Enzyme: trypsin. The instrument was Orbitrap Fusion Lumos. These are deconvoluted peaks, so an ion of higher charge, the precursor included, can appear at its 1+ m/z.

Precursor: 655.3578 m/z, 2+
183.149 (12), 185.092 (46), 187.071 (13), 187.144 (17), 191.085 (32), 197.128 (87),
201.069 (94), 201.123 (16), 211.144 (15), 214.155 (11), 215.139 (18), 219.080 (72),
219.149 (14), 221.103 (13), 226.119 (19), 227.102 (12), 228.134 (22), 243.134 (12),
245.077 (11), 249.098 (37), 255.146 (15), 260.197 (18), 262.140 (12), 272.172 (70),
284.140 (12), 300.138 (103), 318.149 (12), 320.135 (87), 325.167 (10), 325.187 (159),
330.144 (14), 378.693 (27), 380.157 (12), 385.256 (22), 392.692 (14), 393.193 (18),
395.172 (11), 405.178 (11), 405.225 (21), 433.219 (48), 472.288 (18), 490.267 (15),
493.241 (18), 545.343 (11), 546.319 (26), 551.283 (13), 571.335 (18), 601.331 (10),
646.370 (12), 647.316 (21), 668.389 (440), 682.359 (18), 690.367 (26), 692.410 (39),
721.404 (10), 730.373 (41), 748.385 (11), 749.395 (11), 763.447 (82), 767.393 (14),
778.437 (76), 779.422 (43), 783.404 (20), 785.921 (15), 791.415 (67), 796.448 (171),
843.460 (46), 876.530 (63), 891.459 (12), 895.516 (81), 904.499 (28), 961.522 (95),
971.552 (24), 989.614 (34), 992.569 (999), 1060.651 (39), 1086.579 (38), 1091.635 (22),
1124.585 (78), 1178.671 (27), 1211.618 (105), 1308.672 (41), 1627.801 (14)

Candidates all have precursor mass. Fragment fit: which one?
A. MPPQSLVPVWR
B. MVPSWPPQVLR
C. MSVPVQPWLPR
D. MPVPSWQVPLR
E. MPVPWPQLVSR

Selected: C, MSVPVQPWLPR. Matched b and y ions: 1 for A, 2 for B, 12 for C, 2 for D and 1 for E.

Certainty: confident, 99%
Fragment matches:
ion	m/z
y2 +PR	272.172
y3 +L	385.256
y4 +W	571.335
y5 +P	668.389
y6 +Q	796.448
y7 +V	895.516
y8 +P	992.569
y9 +V	1091.635
y9++	546.319
y10 +S	1178.671
b2 +MS	219.080
b3 +V	318.149
y2-NH3	255.146
y6-NH3	779.422
b2-H2O	201.069
b3-H2O	300.138
a2	191.085
int. LP-CO	183.149
int. VP	197.128
int. LP	211.144
int. QP	226.119
int. VQ	228.134
int. PW	284.140
int. PVQ	325.187
int. PVQPWL	721.404